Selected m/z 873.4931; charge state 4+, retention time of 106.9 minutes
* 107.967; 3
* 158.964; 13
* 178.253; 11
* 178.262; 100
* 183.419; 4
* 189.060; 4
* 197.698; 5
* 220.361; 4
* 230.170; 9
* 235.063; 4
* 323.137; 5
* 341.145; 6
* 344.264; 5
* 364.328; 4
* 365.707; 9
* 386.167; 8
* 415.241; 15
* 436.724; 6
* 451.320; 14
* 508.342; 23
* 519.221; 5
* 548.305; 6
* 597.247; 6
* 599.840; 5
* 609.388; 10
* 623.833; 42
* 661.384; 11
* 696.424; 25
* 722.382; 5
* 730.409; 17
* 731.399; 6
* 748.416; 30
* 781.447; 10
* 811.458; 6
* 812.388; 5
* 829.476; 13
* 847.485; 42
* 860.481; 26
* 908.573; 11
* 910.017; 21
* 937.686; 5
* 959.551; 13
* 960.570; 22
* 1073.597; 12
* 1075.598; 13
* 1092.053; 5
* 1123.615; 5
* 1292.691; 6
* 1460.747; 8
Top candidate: (tmtpro)-DQLSVLDNGVDIVVGTPGRLDDLVSTGK(tmtpro) (90%)
Mods: a TMTpro tag on the N-terminus and a TMTpro tag on K28 | Calculated mass: 3489.9176 Da | Matched intensity: 52% | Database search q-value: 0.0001 | Protein match: ATP-dependent RNA helicase DDX1 (Ddx1, Q91VR5) | Residues: 331-358 | Order not fixed by the main ion series: D1-Q2, N8-V10, G15-T16, P17-D22, L23-V24
Annotation: 451.320 (y1) | 508.342 (y2) | 609.388 (y3) | 696.424 (y4) | 908.573 (y6) | 781.447 (y12^2+) | 860.481 (y14^2+) | 910.017 (y15^2+) | 959.551 (y16^2+) | 1073.597 (y18^2+) | 548.305 (b2) | 661.384 (b3) | 748.416 (b4) | 847.485 (b5) | 960.570 (b6) | 1075.598 (b7) | 1460.747 (b11) | 730.409 (b4-18) | 829.476 (b5-18) | 386.167 (int DNGV)

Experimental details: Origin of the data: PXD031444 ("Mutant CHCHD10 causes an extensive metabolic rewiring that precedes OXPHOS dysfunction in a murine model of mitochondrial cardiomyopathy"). organism=Mus musculus. Experimental condition: material: heart. Digestion of the proteins employed trypsin. Fragmentation by HCD; spectra measured on Orbitrap Fusion Lumos.